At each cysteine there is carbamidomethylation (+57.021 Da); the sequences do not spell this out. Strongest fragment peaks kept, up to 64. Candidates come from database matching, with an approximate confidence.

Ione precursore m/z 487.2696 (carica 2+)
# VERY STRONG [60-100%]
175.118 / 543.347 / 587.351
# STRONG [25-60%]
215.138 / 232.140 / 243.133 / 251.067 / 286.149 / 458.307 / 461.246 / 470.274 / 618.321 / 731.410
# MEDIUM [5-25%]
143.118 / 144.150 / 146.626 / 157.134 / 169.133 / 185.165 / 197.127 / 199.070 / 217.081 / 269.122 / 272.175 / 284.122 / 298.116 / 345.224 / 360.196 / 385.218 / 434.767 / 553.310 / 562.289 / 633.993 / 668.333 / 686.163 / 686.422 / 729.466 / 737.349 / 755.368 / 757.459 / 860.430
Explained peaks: [(175.118, "y1"), (232.140, "y2"), (345.224, "y3"), (458.307, "y4"), (587.351, "y5"), (686.422, "y6"), (757.459, "y7"), (217.081, "b2"), (199.070, "b2-H2O")]
Candidate: ESAVELIGR
Est. probability: 99%
Other candidates: n/a
Modifications: none
Elemental formula: C41H72N12O15
Calculated mass: 972.5240 Da
Explained intensity: 37%
Bonds covered: 7 of 8
Taxon: Caenorhabditis elegans
Stretches of unproven order: E1-S2

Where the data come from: The sample comes from Caenorhabditis elegans. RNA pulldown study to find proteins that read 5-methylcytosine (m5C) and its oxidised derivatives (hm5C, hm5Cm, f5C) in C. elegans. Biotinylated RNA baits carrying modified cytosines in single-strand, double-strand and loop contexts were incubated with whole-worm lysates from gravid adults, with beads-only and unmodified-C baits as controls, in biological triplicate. The sample: material: whole worm lysate, RNA bait pulldown; time: gravid adult; medium: NGM plates with E. coli HB101. The peptides come from proteins digested with trypsin. Recorded on Q Exactive. Note that fragments of known charge are reported as if singly charged.